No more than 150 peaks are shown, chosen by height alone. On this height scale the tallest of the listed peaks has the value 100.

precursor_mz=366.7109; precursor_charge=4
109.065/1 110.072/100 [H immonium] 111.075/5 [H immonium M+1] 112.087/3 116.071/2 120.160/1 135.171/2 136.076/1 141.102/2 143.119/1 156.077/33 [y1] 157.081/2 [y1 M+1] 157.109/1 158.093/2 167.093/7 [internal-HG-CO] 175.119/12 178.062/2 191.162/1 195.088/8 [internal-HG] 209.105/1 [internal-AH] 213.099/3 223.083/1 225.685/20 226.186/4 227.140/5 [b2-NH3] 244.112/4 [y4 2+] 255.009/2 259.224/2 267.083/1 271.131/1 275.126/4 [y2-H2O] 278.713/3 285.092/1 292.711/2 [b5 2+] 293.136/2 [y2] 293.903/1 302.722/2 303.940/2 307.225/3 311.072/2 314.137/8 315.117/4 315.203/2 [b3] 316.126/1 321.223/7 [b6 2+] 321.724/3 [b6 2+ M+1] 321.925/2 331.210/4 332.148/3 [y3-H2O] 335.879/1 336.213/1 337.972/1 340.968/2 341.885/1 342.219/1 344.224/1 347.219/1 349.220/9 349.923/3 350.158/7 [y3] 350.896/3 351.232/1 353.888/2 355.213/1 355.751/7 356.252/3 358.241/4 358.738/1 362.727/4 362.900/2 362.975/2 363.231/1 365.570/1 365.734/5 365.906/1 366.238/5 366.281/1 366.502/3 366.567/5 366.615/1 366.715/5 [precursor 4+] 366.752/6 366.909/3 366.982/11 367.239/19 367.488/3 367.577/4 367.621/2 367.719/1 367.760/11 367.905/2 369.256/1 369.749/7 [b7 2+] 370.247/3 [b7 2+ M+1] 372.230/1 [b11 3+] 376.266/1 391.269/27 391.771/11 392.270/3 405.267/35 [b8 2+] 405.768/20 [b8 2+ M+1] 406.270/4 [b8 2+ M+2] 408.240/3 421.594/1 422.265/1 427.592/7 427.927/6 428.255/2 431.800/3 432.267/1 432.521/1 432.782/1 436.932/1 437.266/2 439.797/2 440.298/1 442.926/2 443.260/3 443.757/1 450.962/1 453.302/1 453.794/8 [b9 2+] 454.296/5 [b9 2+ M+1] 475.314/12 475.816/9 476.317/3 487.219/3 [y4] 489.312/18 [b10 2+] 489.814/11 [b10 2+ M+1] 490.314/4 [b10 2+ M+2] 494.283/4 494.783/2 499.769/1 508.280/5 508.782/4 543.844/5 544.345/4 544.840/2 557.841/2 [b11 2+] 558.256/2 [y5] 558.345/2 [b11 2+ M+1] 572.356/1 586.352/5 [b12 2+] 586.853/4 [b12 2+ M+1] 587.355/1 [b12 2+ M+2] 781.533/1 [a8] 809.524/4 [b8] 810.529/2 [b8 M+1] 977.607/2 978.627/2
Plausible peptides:
1. SK[Dimethyl]ALK[Dimethyl]GPAPAHGHH (confidence 85%)
Modified residues: dimethylation on K2 and dimethylation on K5
Molecular formula: C66H106N22O16
Precursor error: -0.8 ppm
Bonds covered: 10 of 13
Protein: ATP synthase F(0) complex subunit j, mitochondrial (Atp5mj, P56379)
Protein positions: 45-58
Species: Mus musculus
Stretches of unproven order: S1-A3, L4-K5

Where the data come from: The sample material stems from Mus musculus. Conditions of this sample: strain: C57BL/6; material: liver; health: healthy adult male; extract: tryptic and Lys-C peptides; mix: light and heavy dimethyl-labelled liver digest 1:1. The enzyme used for digestion was trypsin. The instrument in this experiment was Q Exactive.